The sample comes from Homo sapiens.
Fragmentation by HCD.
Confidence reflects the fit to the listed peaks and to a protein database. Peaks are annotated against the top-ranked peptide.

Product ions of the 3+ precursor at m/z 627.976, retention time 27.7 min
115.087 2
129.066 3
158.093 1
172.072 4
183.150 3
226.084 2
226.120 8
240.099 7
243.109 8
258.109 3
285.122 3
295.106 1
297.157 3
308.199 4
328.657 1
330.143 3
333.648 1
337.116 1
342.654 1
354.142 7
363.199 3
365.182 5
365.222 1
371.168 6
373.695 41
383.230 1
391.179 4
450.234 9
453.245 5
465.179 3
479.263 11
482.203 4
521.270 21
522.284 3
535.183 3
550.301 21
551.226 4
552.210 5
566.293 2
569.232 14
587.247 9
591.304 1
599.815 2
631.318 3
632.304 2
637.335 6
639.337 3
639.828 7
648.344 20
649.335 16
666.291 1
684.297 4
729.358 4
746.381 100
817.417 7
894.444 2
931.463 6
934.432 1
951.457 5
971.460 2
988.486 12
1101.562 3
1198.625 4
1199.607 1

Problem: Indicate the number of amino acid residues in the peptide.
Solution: Peptide length = 18 residues.

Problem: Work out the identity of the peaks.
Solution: 158.093 is y1-NH3; 172.072 is int(GN); 226.120 is int(PQ); 240.099 is b2-H2O; 243.109 is int(QN); 258.109 is b2; 297.157 is int(APQ); 308.199 is int(PPL); 330.143 is int(NQS); 354.142 is b3-H2O; 363.199 is y3; 365.182 is y7-NH3²⁺; 365.222 is int(PPLG); 371.168 is int(QNQ); 373.695 is y7²⁺; 450.234 is y4; 453.245 is int(PLGNA); 479.263 is int(PPLGN); 482.203 is b4-H2O; 521.270 is y5; 550.301 is int(PPLGNA); 569.232 is b5-H2O; 587.247 is b5; 591.304 is y12-NH3²⁺; 599.815 is y12²⁺; 631.318 is y6-H2O; 632.304 is y6-NH3; 639.337 is y13-H2O²⁺; 639.828 is y13-NH3²⁺; 648.344 is y13²⁺; 649.335 is y6; 666.291 is b6-H2O; 684.297 is b6; 729.358 is y7-NH3; 746.381 is y7; 817.417 is y8; 894.444 is b8; 931.463 is y9; 934.432 is b9-NH3; 951.457 is b9; 971.460 is y10-NH3; 988.486 is y10; 1101.562 is y11; 1198.625 is y12

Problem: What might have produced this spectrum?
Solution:
#1 EQNQSPPLGNAPQASTSR, probability 99%

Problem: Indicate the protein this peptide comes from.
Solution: KN motif and ankyrin repeat domain-containing protein 4 (KANK4, Q5T7N3), residues 105 to 122.

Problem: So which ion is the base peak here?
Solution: m/z 746.381 represents y7, namely the last 7 residues (PQASTSR), charge 1+.